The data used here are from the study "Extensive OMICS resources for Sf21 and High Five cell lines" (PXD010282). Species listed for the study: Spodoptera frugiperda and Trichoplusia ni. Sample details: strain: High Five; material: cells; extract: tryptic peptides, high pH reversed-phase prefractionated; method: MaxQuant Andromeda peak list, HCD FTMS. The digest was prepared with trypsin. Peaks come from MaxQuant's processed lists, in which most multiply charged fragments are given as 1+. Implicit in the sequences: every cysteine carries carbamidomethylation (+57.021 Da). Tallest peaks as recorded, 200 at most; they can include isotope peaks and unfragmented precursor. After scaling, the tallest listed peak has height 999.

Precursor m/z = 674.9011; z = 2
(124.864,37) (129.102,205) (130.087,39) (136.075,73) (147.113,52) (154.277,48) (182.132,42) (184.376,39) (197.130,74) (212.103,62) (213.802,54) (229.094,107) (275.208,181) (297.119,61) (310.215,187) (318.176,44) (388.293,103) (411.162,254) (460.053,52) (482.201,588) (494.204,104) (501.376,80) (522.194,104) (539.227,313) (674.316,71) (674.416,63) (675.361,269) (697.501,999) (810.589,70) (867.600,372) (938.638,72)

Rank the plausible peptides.
1. (pyro)-QAGGNAGIPVIIKK [99%]

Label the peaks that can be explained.
y1-H2O 129.10; y1-NH3 130.09; y1 147.11; int. PV 197.13; a3 212.10; int. GGN 229.09; y2 275.21; b4 297.12; int. IPV 310.22; y3 388.29; b5 411.16; b6 482.20; y4 501.38; b7-NH3 522.19; b7 539.23; y6 697.50; y7 810.59; y8 867.60; y9 938.64